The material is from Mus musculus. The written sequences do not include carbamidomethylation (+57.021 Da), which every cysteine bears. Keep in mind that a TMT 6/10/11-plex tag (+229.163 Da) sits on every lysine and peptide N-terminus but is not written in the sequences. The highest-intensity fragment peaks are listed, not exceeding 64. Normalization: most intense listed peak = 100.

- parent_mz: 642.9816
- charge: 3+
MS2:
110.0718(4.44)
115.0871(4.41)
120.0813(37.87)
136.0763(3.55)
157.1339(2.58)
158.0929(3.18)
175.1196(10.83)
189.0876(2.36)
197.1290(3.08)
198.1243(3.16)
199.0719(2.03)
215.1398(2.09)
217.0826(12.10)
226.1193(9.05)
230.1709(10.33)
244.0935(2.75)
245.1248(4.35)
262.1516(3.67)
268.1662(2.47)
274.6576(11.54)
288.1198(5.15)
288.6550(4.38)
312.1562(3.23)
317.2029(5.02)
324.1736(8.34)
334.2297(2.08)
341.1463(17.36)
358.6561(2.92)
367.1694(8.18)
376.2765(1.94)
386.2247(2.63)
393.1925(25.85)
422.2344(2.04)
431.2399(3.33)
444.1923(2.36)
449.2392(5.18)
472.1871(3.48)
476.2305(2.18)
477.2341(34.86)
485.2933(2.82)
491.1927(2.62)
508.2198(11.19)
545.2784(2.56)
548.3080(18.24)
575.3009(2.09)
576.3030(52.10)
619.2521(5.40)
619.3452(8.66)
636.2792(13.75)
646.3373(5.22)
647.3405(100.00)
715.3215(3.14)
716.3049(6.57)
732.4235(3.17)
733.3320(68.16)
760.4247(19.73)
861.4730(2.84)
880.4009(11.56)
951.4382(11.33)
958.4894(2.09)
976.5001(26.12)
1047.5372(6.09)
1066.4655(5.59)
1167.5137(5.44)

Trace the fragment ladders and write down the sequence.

The precursor has m/z 642.9816 and charge 3+, which gives a neutral mass of 1925.923 Da.

y ions: C-terminus first, starting mass water plus a proton (19.018):
y1 175.1196: +156.1018 = R
y2 262.1516: +87.0320 = S
y3 393.1925: +131.0409 = M
y4 508.2198: +115.0273 = a gap consistent with D
y5 636.2792: +128.0594 = Q
y6 733.3320: +97.0528 = P
y7 880.4009: +147.0689 = F
y8 951.4382: +71.0373 = A
y9 1066.4655: +115.0273 = D
y10 1167.5137: +101.0482 = T
From the end of the y ladder to the whole peptide (MH+): 759.42 = an unassigned stretch

Series: b; read from: N-terminus; start: a proton (1.007):
b1 317.2029: +316.1956 = S with the terminal +229.16
b2 477.2341: +160.0312 = C(+57.02)
b3 576.3030: +99.0689 = V
b4 647.3405: +71.0375 = A
b5 760.4247: +113.0842 = L/I
b6 861.4730: +101.0483 = T
b7 976.5001: +115.0271 = D
b8 1047.5372: +71.0371 = A

These steps get as far as SCVALTDAFPQ[115.0273 Da]MSR, leaving the gaps open. Read L as L or I.

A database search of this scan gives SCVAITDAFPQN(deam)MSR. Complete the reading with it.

- N(deam): calculated 115.027, observed 115.0273
The whole peptide comes to 1925.918 Da, against 1925.923 measured.

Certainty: confident
Identified fragments:
| m/z | ion |
|---|---|
| 647.3405 | b4 |
| 733.3320 | y6 |
| 576.3030 | b3 |
| 120.0813 | Imm-F |
| 477.2341 | b2 |
| 976.5001 | b7 |
| 393.1925 | y3 |
| 760.4247 | b5 |
| 548.3080 | a3 |
| 341.1463 | PQN(deam) internal |
| 636.2792 | y5 |
| 217.0826 | TD internal |
| 880.4009 | y7 |
| 951.4382 | y8 |
| 508.2198 | y4 |
| 175.1196 | y1 |
| 230.1709 | cleaved tag |
| 226.1193 | PQ internal |
| 619.3452 | a4 |
| 367.1694 | y6++ |
| 716.3049 | y6-NH3 |
| 1047.5372 | b8 |
| 1066.4655 | y9 |
| 1167.5137 | y10 |
| 619.2521 | y5-NH3 |
| 449.2392 | a2 |
| 288.1198 | TDA internal |
| 317.2029 | b1 |
| 245.1248 | y2-NH3 |
| 262.1516 | y2 |
| 472.1871 | PQN(deam)M internal |
| 158.0929 | y1-NH3 |
| 732.4235 | a5 |
| 198.1243 | PQ-CO internal |
| 715.3215 | y6-H2O |
| 197.1290 | IT-H2O internal |
| 358.6561 | y6-NH3++ |
| 861.4730 | b6 |
| 244.0935 | QN(deam) internal |
| 491.1927 | y4-NH3 |
| 189.0876 | TD-CO internal |
| 215.1398 | IT internal |
| 958.4894 | b7-H2O |
| 199.0719 | TD-H2O internal |